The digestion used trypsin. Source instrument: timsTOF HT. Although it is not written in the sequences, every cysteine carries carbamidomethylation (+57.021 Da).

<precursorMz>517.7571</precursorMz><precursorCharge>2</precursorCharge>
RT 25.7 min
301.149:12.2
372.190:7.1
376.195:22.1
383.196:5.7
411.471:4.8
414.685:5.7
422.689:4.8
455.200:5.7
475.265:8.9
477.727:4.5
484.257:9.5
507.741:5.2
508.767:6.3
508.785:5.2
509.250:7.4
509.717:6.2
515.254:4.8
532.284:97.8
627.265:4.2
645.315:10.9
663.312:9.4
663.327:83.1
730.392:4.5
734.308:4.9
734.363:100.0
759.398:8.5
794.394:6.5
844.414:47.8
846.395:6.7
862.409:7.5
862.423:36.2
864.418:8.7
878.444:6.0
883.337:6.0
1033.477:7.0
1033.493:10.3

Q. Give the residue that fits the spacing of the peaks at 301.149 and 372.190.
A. The match is alanine (A): gap 71.041, residue mass 71.037.

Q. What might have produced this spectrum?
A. {"TAQAMGVSNR": "99%"}

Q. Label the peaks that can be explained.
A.
- 301.149: b3
- 372.190: b4
- 376.195: y3
- 475.265: y4
- 509.250: prec-NH3^2
- 515.254: y5-NH3
- 532.284: y5
- 645.315: y6-H2O
- 663.327: y6
- 734.363: y7
- 844.414: y8-H2O
- 862.423: y8

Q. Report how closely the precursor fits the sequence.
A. The mass error is +2.1 ppm, as the calculated m/z is 517.7560.

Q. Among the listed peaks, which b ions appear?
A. b3 and b4.

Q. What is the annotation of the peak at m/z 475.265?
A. Identity of m/z 475.265: y4 - the last 4 residues (VSNR), charge 1+.